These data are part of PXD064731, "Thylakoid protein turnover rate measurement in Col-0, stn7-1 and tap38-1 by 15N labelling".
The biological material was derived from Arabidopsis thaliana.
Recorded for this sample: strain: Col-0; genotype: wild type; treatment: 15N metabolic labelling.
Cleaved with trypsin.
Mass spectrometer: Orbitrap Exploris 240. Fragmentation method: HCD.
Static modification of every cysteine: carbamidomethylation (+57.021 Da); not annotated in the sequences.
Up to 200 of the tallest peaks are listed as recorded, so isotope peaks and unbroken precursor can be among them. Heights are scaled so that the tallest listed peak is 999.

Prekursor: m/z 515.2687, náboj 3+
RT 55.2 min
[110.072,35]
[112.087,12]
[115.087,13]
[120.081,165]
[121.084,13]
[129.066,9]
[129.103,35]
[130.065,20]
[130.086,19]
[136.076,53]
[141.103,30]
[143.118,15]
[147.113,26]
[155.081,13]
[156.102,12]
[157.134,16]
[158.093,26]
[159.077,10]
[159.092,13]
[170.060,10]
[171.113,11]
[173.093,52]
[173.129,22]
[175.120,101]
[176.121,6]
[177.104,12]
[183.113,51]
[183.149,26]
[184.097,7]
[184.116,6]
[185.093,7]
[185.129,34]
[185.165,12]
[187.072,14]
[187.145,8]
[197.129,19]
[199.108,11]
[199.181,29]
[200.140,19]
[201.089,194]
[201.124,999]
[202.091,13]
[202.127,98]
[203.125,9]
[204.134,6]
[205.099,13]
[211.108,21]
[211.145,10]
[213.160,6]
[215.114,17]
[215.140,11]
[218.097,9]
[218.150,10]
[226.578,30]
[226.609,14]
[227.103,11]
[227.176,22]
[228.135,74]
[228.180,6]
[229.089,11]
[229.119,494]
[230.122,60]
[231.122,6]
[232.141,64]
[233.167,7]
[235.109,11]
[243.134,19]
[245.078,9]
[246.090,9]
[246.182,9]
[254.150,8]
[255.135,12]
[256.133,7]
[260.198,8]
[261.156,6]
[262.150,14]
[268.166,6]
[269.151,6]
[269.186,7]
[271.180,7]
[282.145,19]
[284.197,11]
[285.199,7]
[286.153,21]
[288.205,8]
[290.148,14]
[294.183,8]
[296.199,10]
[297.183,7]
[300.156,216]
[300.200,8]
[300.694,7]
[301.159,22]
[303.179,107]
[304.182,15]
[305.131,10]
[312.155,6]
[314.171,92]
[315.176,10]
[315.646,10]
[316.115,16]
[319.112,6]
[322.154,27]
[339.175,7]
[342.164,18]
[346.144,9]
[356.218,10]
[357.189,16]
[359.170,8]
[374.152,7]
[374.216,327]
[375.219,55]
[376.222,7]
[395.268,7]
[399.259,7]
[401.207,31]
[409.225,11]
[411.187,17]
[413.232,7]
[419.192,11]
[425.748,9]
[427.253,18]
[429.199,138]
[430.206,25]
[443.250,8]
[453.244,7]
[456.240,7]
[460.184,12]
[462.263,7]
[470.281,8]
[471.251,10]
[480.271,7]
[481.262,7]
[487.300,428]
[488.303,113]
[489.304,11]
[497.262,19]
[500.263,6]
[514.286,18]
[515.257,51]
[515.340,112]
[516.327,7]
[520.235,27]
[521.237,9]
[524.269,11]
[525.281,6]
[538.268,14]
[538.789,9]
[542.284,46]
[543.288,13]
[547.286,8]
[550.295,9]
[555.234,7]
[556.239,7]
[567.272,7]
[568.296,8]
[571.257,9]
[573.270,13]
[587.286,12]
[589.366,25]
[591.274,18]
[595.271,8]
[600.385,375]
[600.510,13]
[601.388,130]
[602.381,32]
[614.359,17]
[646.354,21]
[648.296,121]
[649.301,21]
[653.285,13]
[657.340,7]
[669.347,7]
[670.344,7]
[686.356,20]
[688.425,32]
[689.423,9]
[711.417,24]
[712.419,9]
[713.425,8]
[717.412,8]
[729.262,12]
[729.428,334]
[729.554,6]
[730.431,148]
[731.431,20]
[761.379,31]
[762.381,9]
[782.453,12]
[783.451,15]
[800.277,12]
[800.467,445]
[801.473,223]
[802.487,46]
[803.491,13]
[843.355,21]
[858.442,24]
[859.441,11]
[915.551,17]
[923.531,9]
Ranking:
1) INMVDLPLGATEDR, probability 0.90
Modifications: none | Neutral mass: 1542.784 Da | Order not fixed by the main ion series: I1-N2, V4-D5
Ions assigned: imm. R-NH3 112.087; y1-NH3 158.093; y1 175.120; y1 13C 176.121; a2 200.140; y3-H2O^2 201.089; b2-NH3 211.108; b2 228.135; y2 290.148; y6-H2O^2 315.646; b3 359.170; y3 419.192; y4 520.235; y4 13C 521.237; b5 573.270; y5 591.274; y6 648.296; y6 13C 649.301; b6 686.356; y7 761.379; y7 13C 762.381; y8 858.442; y8 13C 859.441
Another precursor seems to contribute: DLAELIAAGR, 2+, precursor 514.79. Ions: b2 229.119; y2 232.141; b3 300.156; y3 303.179; y4 374.216; b4 429.199; y5 487.300; b5 542.284; y6 600.385; y7 729.428; y8 800.467